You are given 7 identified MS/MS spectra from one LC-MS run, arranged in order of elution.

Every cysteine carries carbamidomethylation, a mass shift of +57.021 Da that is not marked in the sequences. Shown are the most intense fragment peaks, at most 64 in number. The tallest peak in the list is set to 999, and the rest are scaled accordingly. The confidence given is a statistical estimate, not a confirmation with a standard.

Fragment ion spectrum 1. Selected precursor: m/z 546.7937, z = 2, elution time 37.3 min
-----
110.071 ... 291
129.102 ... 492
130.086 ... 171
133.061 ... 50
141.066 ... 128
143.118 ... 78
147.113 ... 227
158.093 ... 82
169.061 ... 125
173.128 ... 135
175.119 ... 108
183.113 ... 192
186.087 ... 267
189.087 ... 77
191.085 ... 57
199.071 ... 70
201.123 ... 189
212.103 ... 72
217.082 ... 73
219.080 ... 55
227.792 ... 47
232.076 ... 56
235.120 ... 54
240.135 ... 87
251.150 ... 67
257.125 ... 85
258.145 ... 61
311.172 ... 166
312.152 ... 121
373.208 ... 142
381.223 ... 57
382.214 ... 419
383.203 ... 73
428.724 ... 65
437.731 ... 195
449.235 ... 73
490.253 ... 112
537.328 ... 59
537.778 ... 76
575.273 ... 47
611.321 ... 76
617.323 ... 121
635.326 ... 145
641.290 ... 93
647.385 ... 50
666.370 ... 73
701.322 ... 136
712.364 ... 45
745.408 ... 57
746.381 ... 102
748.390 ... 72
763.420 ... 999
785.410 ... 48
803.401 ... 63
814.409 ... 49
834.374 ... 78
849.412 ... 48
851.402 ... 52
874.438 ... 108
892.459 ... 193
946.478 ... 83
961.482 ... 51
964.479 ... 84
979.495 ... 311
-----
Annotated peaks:
110.071: imm H
129.102: y1-18
130.086: y1-17
147.113: y1
173.128: a2
183.113: b2-18
189.087: SE-28 internal
199.071: SE-18 internal
201.123: b2
217.082: SE internal
235.120: PH internal
312.152: b3-18
373.208: y6-18^2+
381.223: y3
382.214: y6^2+
383.203: PER internal
437.731: y7-18^2+
490.253: y8^2+
537.328: y4
666.370: y5
712.364: b6
745.408: y6-18
763.420: y6
892.459: y7
946.478: b8
961.482: y8-18
979.495: y8
Matches:
  LSEPERPHK (confidence 99%)
Mass error: +0.4 ppm
Explained intensity: 61%
Neutral mass: 1091.573 Da
Order not fixed by the main ion series: P7-H8
Apparently also in the isolation window: ANAVDQSHLHDSSQK, 3+, precursor 546.26. Ions: b2 186.087, b3 257.125, y4 449.235, y6 701.322, y7 814.409

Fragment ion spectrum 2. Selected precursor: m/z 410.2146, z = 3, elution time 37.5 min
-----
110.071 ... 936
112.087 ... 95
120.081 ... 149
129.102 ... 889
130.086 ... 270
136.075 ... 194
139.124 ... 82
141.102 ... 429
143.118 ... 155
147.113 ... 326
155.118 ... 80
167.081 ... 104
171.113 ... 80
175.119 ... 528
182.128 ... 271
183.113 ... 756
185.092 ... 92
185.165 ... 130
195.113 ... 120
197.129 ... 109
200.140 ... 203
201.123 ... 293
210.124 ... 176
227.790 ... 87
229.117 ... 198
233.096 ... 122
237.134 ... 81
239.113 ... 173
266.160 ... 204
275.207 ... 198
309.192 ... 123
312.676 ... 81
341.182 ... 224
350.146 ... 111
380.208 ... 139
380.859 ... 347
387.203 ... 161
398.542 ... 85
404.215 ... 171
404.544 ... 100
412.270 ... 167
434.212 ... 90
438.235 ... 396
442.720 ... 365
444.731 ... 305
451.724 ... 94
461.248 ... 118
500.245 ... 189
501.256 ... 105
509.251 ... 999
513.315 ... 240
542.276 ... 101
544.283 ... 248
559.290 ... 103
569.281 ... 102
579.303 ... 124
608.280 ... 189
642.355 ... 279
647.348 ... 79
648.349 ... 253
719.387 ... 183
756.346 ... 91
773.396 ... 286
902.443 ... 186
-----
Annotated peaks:
110.071: imm H
129.102: y1-18
130.086: y1-17
147.113: y1
200.140: a2
210.124: b2-18
275.207: y2
309.192: b3-18
312.676: y5-18^2+
387.203: y6^2+
404.215: p-18^3+
404.544: p-17^3+
412.270: y3
438.235: b4-18
442.720: y7-18^2+
451.724: y7^2+
501.256: y8^2+
513.315: y4
542.276: y9-17^2+
569.281: b5-18
642.355: y5
773.396: y6
902.443: y7
Matches:
  QVVEMETHKK (confidence 99%)
Mass error: -5.0 ppm
Explained intensity: 41%
Neutral mass: 1227.622 Da
Order not fixed by the main ion series: Q1-V2

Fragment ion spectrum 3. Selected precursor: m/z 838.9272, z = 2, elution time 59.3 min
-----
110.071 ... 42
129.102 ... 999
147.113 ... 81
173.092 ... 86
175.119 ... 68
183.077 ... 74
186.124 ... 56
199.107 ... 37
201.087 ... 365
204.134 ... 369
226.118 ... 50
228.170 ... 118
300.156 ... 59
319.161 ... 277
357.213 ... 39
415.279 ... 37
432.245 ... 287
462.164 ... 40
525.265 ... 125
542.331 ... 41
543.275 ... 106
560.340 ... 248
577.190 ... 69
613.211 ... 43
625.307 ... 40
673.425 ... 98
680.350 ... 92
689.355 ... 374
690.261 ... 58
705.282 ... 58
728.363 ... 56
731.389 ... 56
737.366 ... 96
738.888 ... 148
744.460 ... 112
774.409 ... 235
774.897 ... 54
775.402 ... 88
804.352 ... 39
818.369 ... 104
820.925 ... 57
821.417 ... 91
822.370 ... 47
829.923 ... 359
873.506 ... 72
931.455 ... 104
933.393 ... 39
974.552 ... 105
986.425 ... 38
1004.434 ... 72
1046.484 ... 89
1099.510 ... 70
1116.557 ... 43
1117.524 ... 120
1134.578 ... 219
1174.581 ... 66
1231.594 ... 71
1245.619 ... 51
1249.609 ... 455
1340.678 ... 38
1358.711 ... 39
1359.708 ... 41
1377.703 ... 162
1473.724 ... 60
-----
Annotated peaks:
129.102: y1-18
147.113: y1
173.092: a2
183.077: b2-18
186.124: y2-18
201.087: b2
204.134: y2
228.170: VK internal
300.156: b3
319.161: y3
357.213: KLD internal
432.245: y4
462.164: CTEA internal
525.265: b5-18
542.331: y5-18
543.275: b5
560.340: y5
625.307: y11^2+
673.425: y6
680.350: y12-18^2+
689.355: y12^2+
728.363: b13-18^2+
737.366: b13^2+
738.888: y13^2+
744.460: y7
774.409: y14^2+
804.352: b7
829.923: p-18^2+
873.506: y8
933.393: b8
974.552: y9
986.425: b9-18
1004.434: b9
1099.510: b10-18
1117.524: b10
1134.578: y10
1231.594: y11-18
1245.619: b11
1249.609: y11
1340.678: b12-18
1377.703: y12
1473.724: b13
Matches:
  EAVKDCTEALKLDGK (confidence 99%)
Mass error: -3.1 ppm
Explained intensity: 83%
Neutral mass: 1675.840 Da
Order not fixed by the main ion series: none

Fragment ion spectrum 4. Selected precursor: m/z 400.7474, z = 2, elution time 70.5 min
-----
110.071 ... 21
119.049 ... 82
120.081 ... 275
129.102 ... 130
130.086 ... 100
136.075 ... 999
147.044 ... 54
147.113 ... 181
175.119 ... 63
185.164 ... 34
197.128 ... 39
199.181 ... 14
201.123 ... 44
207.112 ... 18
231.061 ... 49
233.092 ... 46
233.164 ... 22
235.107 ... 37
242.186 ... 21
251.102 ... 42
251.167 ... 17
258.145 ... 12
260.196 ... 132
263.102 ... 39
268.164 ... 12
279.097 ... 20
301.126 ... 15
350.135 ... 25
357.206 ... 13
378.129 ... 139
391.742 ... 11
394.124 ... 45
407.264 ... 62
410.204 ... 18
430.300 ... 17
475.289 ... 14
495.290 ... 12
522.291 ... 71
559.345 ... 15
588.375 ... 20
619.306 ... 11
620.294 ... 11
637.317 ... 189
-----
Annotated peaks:
129.102: y1-18
130.086: y1-17
147.113: y1
242.186: y2-18
260.196: y2
391.742: p-18^2+
410.204: b4-18
430.300: y4
559.345: y5
Matches:
  QLEGILK (confidence 90%)
Mass error: -0.1 ppm
Explained intensity: 20%
Neutral mass: 799.480 Da
Order not fixed by the main ion series: Q1-L2, G4-I5

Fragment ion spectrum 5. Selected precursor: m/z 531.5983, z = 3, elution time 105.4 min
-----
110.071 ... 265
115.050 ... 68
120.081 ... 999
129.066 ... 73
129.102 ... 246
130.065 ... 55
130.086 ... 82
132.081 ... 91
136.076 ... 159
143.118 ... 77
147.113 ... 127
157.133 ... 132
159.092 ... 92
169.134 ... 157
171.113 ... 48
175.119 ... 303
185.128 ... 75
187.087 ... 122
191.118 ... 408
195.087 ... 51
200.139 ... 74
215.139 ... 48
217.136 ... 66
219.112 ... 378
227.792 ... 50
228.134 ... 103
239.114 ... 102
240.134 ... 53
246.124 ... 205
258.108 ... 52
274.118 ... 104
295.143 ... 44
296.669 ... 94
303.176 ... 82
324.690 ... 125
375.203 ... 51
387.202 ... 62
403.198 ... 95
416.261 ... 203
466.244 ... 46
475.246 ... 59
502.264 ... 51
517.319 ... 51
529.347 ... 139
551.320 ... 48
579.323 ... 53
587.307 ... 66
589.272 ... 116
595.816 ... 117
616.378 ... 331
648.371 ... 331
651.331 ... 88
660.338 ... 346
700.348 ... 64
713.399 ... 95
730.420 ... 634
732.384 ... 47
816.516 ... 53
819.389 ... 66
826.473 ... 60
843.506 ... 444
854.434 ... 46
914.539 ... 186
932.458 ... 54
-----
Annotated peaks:
120.081: imm F
159.092: imm W
175.119: y1
246.124: a2
274.118: b2
296.669: y4^2+
466.244: y7-18^2+
475.246: y7^2+
587.307: y9-17^2+
595.816: y9^2+
651.331: y10-18^2+
660.338: y10^2+
932.458: y7-17
Matches:
  SWEQLLEDNRFR (confidence 90%)
Mass error: -0.8 ppm
Explained intensity: 28%
Neutral mass: 1591.773 Da
Order not fixed by the main ion series: S1-W2, Q4-L5, L6-D8, N9-F11
Apparently also in the isolation window: FALNSLLQR, 2+, precursor 531.31. Ions: b2 219.112, y2 303.176, y3 416.261, y4 529.347, y5 616.378, y6 730.420, y7 843.506, y8 914.539

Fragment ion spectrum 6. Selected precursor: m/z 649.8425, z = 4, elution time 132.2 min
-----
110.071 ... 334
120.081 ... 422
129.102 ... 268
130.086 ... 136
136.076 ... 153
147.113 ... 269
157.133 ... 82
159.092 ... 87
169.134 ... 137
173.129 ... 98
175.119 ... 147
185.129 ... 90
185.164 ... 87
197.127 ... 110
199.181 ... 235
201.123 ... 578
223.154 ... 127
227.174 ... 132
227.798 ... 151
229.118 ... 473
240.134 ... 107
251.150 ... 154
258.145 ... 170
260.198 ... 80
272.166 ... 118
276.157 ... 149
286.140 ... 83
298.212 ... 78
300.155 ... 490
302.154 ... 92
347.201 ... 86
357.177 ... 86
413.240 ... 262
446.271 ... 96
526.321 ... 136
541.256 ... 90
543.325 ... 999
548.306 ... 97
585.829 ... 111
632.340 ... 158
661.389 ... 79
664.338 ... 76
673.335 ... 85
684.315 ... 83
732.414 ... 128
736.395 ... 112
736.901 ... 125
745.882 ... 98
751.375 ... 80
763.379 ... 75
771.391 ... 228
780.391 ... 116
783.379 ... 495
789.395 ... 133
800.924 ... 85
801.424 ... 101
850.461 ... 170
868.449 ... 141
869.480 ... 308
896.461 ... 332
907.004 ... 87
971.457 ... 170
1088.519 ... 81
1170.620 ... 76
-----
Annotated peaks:
175.119: y1
201.123: a2
229.118: b2
272.166: y5^2+
298.212: LAI internal
300.155: b3
302.154: LGM internal
347.201: y3
413.240: b4
446.271: y4
526.321: b5
543.325: y5
673.335: y12^2+
771.391: y14^2+
896.461: b17-17^2+
1088.519: y10
Matches:
  DLAILLGMLDPVEKDANNMPVTAR (confidence 90%)
Mass error: +0.3 ppm
Explained intensity: 38%
Neutral mass: 2595.341 Da
Order not fixed by the main ion series: D1-L2, L6-D10, P11-V12, E13-K14, D15-M19, T22-A23
Apparently also in the isolation window: VIHDNFGIVEGLMTTVHAITATQK, 4+, precursor 649.59. Ions: y1 147.113, y5 548.306, y6 661.389, b7 783.379, y8 869.480

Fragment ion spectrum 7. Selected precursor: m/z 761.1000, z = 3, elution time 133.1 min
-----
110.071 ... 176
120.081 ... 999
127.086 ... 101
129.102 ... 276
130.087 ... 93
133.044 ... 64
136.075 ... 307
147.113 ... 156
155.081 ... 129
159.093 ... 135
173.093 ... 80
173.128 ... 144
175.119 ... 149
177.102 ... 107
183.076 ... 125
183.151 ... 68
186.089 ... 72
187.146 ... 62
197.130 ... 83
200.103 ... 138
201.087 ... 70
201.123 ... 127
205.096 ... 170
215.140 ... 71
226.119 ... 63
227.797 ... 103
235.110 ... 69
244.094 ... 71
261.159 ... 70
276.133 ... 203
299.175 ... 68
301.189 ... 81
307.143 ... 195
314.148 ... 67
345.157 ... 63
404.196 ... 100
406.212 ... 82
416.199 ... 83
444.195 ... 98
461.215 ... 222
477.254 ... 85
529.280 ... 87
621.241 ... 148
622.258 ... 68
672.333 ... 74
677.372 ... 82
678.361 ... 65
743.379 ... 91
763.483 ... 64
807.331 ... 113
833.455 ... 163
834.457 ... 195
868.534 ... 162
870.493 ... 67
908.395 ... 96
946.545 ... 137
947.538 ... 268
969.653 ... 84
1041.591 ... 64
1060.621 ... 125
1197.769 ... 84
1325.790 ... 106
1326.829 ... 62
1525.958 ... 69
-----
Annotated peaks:
175.119: y1
183.076: b2-17
200.103: b2
763.483: y13^2+
868.534: y15^2+
969.653: y8
1041.591: y19^2+
1197.769: y10
1325.790: y11
1525.958: y13
Matches:
  AQDGSSPLSLQDLIEKVVILR (confidence 90%)
Mass error: +4.1 ppm
Explained intensity: 13%
Neutral mass: 2280.278 Da
Order not fixed by the main ion series: A1-Q2, D3-S6, P7-L8, S9-L10, D12-L13, I14-L20
Apparently also in the isolation window: FGANAILGVSLAVCK, 2+, precursor 760.42. Ions: y1 147.113, b2 205.096, b3 276.133, y2 307.143, y3 406.212, b5 461.215, y8 833.455, y9 946.545

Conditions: Sampled organism(s): Mus musculus. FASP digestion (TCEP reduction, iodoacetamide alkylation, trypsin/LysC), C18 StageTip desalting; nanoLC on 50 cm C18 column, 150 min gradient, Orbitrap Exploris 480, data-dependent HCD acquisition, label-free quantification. The digest was prepared with trypsin. The fragmentation method was HCD, and the measurements were made on Orbitrap Exploris 480.